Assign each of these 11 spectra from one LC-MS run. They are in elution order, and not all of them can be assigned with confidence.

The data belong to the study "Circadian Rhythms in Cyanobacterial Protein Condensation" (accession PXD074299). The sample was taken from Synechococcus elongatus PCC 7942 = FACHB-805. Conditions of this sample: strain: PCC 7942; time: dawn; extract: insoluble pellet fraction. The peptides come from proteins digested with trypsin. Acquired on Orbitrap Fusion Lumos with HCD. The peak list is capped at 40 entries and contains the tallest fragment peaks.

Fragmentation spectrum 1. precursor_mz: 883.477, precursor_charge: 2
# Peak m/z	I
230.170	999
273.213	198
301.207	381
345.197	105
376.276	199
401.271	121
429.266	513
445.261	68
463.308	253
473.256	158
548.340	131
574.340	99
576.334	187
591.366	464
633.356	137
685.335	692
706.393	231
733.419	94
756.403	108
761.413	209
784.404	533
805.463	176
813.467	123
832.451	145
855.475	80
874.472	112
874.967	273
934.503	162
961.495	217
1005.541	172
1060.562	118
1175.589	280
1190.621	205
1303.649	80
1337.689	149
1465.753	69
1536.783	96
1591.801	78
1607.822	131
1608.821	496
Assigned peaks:
376.28 y1+
463.31 y2+
591.37 y3+
706.39 y4+
805.46 y5+
934.50 y6+
1005.54 y7+
1190.62 y9+
1337.69 y10+
1465.75 y11+
301.21 b1+
429.27 b2+
576.33 b3+
633.36 b4+
761.41 b5+
832.45 b6+
961.50 b7+
1060.56 b8+
1175.59 b9+
1303.65 b10+
574.34 y3-NH3+
273.21 a1+
401.27 a2+
548.34 a3+
733.42 a5+
874.47 precursor-H2O++
874.97 precursor-NH3++
230.17 whole tag
Peptide candidates:
1. [TMT6plex]-AQFGQAEVDQSK[TMT6plex] (0.99)
PTMs: a TMT 6/10/11-plex tag on the N-terminus and a TMT 6/10/11-plex tag on K12 | Explained intensity: 71% | Bonds covered: 11 of 11

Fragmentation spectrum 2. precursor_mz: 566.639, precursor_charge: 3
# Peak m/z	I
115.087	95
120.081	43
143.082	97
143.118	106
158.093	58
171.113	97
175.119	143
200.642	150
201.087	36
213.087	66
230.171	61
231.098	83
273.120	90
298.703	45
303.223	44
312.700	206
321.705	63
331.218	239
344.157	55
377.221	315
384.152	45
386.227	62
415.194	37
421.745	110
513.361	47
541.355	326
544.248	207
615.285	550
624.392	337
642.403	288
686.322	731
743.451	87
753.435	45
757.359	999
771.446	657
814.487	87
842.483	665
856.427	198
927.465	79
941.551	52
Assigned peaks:
175.12 y1+
544.25 y5+
615.29 y6+
686.32 y7+
757.36 y8+
856.43 y9+
927.47 y10+
331.22 b1+
541.36 b3+
642.40 b4+
771.45 b5+
842.48 b6+
941.55 b7+
158.09 y1-NH3+
624.39 b4-H2O+
753.44 b5-H2O+
303.22 a1+
513.36 a3+
743.45 a5+
814.49 a6+
115.09 AA-CO internal
143.08 AA internal
143.12 AV-CO internal
171.11 AV internal
201.09 EA internal
213.09 TE-H2O internal
231.10 TE internal
273.12 SQG internal
384.15 AD[Dehydrated]SQ internal
230.17 whole tag
Peptide candidates:
1. [TMT6plex]-TPLTEAVAAAD[Dehydrated]SQGR (0.55)
2. [TMT6plex]-TPLTEAVAAADS[Dehydrated]QGR (0.35)
The fragments leave the site open.

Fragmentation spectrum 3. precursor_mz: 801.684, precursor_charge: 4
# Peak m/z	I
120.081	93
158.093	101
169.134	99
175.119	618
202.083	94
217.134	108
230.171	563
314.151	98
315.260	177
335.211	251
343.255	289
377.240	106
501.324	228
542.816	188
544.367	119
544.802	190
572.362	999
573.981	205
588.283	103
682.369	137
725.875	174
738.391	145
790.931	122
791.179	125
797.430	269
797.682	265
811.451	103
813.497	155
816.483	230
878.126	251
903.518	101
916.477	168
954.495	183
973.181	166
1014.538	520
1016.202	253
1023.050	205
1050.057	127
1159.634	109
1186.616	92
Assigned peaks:
175.12 y1+
813.50 y7+
542.82 y9++
725.88 y13++
573.98 y15+++
1023.05 y18++
682.37 y18+++
878.13 y24+++
954.50 y27+++
343.26 b1+
501.32 b3+
572.36 b4+
816.48 b6+
903.52 b7+
1159.63 b10+
158.09 y1-NH3+
916.48 y16-NH3++
1014.54 y18-NH3++
1050.06 y19-NH3++
315.26 a1+
544.37 a4+
797.43 precursor-NH3++++
202.08 SN internal
588.28 PFSNAA internal
120.08 imm. F
230.17 whole tag
797.68 precursor-NH3++++ isotope
Peptide candidates:
1. [TMT6plex]-LGTAPFSNAAPVELRPDGD[Dehydrated]RDQVQAVIR (0.15)
2. [TMT6plex]-LGTAPFSNAAPVELRPD[Dehydrated]GDRDQVQAVIR (0.15)
The fragments leave the site open.

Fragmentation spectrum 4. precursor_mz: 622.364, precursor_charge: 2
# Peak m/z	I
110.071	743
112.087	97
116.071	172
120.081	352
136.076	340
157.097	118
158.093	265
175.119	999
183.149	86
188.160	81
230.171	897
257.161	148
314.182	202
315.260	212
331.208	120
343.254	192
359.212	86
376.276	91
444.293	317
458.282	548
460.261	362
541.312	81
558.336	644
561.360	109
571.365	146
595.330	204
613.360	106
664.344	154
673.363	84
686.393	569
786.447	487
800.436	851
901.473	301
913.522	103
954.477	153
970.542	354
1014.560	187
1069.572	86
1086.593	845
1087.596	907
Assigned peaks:
175.12 y1+
331.21 y3+
444.29 y4+
558.34 y5+
673.36 y6+
786.45 y7+
901.47 y8+
343.25 b1+
458.28 b2+
571.37 b3+
686.39 b4+
800.44 b5+
913.52 b6+
970.54 b7+
158.09 y1-NH3+
257.16 y2-NH3+
314.18 y3-NH3+
541.31 y5-NH3+
315.26 a1+
613.36 precursor-H2O++
157.10 GV internal
112.09 imm. R-NH3
230.17 whole tag
Peptide candidates:
1. [TMT6plex]-LDLN[Deamidated]NIGVR (0.99)
PTMs: a TMT 6/10/11-plex tag on the N-terminus and deamidation on N4 | Explained intensity: 61% | Bonds covered: 8 of 8

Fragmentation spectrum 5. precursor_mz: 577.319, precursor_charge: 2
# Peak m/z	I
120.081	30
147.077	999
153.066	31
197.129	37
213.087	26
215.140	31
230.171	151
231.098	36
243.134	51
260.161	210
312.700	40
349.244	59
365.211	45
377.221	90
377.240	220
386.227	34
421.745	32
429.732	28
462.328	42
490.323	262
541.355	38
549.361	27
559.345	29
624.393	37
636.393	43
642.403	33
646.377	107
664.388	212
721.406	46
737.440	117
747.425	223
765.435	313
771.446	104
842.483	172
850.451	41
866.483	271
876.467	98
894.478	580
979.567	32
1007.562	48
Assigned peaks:
147.08 y1+
260.16 y2+
377.24 b1+
490.32 b2+
664.39 b4+
765.44 b5+
894.48 b6+
1007.56 b7+
243.13 y2-NH3+
559.35 b3-H2O+
646.38 b4-H2O+
747.43 b5-H2O+
876.47 b6-H2O+
349.24 a1+
462.33 a2+
549.36 a3+
636.39 a4+
737.44 a5+
866.48 a6+
979.57 a7+
213.09 TE-H2O internal
231.10 TE internal
120.08 imm. F
230.17 whole tag
Peptide candidates:
1. [TMT6plex]-FLSSTELQ (0.99)
PTMs: a TMT 6/10/11-plex tag on the N-terminus | Explained intensity: 83% | Bonds covered: 6 of 7

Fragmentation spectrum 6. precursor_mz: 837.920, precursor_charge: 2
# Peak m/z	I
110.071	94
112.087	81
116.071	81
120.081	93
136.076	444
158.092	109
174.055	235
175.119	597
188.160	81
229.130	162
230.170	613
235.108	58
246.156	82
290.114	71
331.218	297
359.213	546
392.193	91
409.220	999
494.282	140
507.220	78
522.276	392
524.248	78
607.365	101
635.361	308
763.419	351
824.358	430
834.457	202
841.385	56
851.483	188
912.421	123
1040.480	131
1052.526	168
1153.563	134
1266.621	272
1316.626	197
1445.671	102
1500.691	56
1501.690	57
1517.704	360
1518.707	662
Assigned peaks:
175.12 y1+
246.16 y2+
409.22 y3+
524.25 y4+
841.39 y6+
912.42 y7+
1040.48 y8+
1153.56 y9+
1316.63 y10+
359.21 b1+
522.28 b2+
635.36 b3+
763.42 b4+
834.46 b5+
1052.53 b6+
1266.62 b8+
158.09 y1-NH3+
229.13 y2-NH3+
392.19 y3-NH3+
507.22 y4-NH3+
824.36 y6-NH3+
331.22 a1+
494.28 a2+
607.37 a3+
235.11 YA internal
290.11 AW[Dioxidation] internal
112.09 imm. R-NH3
136.08 imm. Y
230.17 whole tag
Peptide candidates:
1. [TMT6plex]-EYLQAW[Dioxidation]VDYAR (0.90)
PTMs: a TMT 6/10/11-plex tag on the N-terminus and dioxidation on W6 | Explained intensity: 78% | Bonds covered: 10 of 10

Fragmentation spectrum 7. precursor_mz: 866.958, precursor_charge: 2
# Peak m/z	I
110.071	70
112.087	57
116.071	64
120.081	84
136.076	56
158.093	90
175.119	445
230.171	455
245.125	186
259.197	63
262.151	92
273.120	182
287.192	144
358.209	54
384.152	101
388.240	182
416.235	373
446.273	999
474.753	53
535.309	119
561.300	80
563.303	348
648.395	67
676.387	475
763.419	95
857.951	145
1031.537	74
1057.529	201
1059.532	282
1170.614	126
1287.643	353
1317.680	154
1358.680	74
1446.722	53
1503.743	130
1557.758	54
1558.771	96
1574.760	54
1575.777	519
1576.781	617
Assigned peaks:
175.12 y1+
262.15 y2+
446.27 y4+
561.30 y5+
1057.53 y10+
1170.61 y11+
1317.68 y12+
1446.72 y13+
287.19 b1+
416.24 b2+
563.30 b3+
676.39 b4+
763.42 b5+
1059.53 b8+
1287.64 b10+
1358.68 b11+
158.09 y1-NH3+
245.13 y2-NH3+
358.21 y3-NH3+
259.20 a1+
388.24 a2+
535.31 a3+
648.40 a4+
1031.54 a8+
857.95 precursor-H2O++
384.15 SD[Dehydrated]AQ internal
112.09 imm. R-NH3
120.08 imm. F
230.17 whole tag
Peptide candidates:
1. [TMT6plex]-GEFLSD[Dehydrated]AQLDALSR (0.80)
2. [TMT6plex]-GEFLS[Dehydrated]DAQLDALSR (0.05)
The fragments leave the site open.

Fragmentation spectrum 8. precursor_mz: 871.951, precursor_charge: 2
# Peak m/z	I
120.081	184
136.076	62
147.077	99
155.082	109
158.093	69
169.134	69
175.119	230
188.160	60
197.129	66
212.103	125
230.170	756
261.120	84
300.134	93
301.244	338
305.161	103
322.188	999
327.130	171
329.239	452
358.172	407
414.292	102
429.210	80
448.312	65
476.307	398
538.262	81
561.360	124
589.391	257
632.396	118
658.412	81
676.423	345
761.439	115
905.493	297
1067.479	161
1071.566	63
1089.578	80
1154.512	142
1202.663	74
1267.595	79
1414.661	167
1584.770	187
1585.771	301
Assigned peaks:
175.12 y1+
322.19 y2+
538.26 y4+
1067.48 y8+
1154.51 y9+
1267.60 y10+
1414.66 y11+
329.24 b1+
476.31 b2+
589.39 b3+
676.42 b4+
158.09 y1-NH3+
305.16 y2-NH3+
658.41 b4-H2O+
301.24 a1+
448.31 a2+
300.13 PW[Oxidation] internal
120.08 imm. F
230.17 whole tag
Peptide candidates:
1. [TMT6plex]-VFLSPW[Oxidation]TETDFR (0.55)
2. [TMT6plex]-VFLSP[Oxidation]WTETDFR (0.15)
The fragments leave the site open.

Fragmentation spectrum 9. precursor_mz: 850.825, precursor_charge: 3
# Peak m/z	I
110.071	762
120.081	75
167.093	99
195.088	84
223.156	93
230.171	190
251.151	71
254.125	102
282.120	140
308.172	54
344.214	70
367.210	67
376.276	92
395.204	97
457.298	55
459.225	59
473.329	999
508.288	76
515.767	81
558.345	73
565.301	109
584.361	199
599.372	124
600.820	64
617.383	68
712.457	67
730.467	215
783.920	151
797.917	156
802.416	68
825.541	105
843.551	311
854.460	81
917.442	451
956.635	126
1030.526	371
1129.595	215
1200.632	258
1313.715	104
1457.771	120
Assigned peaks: none made
Peptide candidates: unknown

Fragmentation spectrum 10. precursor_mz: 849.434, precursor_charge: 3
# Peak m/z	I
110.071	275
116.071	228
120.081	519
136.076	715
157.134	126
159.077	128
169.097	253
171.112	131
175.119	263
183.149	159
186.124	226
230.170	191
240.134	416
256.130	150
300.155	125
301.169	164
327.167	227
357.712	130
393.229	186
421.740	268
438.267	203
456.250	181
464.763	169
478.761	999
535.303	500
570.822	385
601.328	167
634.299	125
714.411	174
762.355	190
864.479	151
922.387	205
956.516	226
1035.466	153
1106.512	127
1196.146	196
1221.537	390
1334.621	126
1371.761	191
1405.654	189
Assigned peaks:
175.12 y1+
634.30 y5+
762.36 y6+
922.39 y7+
1035.47 y8+
1106.51 y9+
1221.54 y10+
1334.62 y11+
1405.65 y12+
438.27 b2+
601.33 b3+
301.17 b3++
714.41 b4+
357.71 b4++
393.23 b5++
421.74 b6++
956.52 b7+
478.76 b7++
535.30 b8++
570.82 b9++
300.16 AID internal
110.07 imm. H
136.08 imm. Y
230.17 whole tag
Peptide candidates:
1. [TMT6plex]-AHYLAGNLAAIDALC[Carbamidomethyl]QALC[Carbamidomethyl]DR as its M+1 isotope (0.99)
PTMs: a TMT 6/10/11-plex tag on the N-terminus, carbamidomethylation on C15 and carbamidomethylation on C19 | Explained intensity: 65% | Bonds covered: 16 of 20

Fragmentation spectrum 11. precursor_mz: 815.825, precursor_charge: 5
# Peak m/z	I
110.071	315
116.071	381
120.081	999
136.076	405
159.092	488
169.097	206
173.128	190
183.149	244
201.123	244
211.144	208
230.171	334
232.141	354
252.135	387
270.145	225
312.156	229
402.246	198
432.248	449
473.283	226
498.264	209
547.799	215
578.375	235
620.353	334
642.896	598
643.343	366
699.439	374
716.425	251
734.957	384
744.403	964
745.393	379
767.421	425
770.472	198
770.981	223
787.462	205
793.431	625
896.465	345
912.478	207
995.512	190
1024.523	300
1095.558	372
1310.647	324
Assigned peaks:
232.14 y2+
402.25 y4+
473.28 y5+
620.35 y6+
767.42 y7+
896.47 y8+
1024.52 y9+
1095.56 y10+
1310.65 y12+
432.25 b2+
643.34 b4+
912.48 b7+
995.51 b8-H2O+
169.10 PA internal
173.13 TV-CO internal
201.12 TV internal
252.14 TPA-H2O internal
270.15 TPA internal
120.08 imm. F
230.17 whole tag
Peptide candidates:
1. [TMT6plex]-AMPNTPATVGAGVTAIAAGQQVTADQLSQAQEFFAAVGR as its M+1 isotope (0.90)
PTMs: a TMT 6/10/11-plex tag on the N-terminus | Explained intensity: 48% | Bonds covered: 12 of 38